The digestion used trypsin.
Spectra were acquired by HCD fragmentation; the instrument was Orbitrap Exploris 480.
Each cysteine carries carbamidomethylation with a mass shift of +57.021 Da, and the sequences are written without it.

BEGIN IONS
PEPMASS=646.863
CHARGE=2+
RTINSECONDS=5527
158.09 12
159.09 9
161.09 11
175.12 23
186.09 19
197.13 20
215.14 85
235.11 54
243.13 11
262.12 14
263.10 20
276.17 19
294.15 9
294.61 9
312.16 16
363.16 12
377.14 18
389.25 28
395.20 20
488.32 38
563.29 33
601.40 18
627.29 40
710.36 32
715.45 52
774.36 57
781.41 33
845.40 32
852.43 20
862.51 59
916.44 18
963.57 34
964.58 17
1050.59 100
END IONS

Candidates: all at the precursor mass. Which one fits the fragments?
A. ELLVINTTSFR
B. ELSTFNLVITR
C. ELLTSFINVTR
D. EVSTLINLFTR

B fits best.

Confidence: 99%
Peak identities:
- y(1)-17, 158.09
- y(1), 175.12
- a(2), 215.14
- b(2), 243.13
- internal FN, 262.12
- y(2), 276.17
- b(3)-18, 312.16
- internal TFN, 363.16
- y(3), 389.25
- y(4), 488.32
- y(5), 601.40
- y(6), 715.45
- y(7), 862.51
- y(8), 963.57
- y(9), 1050.59